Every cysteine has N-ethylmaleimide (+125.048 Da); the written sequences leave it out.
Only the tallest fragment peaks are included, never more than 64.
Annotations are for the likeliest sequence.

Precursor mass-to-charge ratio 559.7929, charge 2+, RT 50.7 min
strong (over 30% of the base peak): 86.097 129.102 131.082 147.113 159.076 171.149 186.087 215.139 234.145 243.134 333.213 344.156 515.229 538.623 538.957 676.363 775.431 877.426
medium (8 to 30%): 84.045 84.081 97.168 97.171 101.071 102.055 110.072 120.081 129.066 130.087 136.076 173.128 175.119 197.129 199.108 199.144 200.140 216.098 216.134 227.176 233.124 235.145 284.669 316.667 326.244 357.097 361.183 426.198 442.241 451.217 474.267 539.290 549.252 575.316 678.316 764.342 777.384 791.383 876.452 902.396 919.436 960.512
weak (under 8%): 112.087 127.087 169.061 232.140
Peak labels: 175.119 y1, 232.140 y2, 361.183 y3, 474.267 y4, 575.316 y5, 676.363 y6, 775.431 y7, 960.512 y9, 159.076 b2, 216.098 b3, 344.156 b4, 426.198 b5-NH3, 131.082 a2, 84.045 immonium E-H2O, 86.097 immonium L/I, 101.071 immonium Q, 102.055 immonium E, 112.087 immonium R-NH3
Best candidate: SAGQVTTIEGR
Confidence: very high, 99%
Calculated mass: 1117.5728 Da; Matched intensity: 37%; Cleavages seen: 9 of 10; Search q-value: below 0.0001; From protein: LD10780p (Dmel\CG12325, Q5U0X8); Location: 596-606; Observed mass: 1117.571 Da

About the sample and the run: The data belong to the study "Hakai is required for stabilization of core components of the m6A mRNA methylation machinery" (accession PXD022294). Organism(s): Drosophila melanogaster. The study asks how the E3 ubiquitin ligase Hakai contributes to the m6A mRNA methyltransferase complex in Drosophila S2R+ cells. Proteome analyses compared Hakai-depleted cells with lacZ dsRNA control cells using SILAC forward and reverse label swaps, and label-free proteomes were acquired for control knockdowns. Experimental condition: strain: S2R+; material: cells; genotype: control knockdown (lacZ dsRNA). Digestion of the proteins employed trypsin. The fragmentation method was HCD, and the measurements were made on Q Exactive Plus.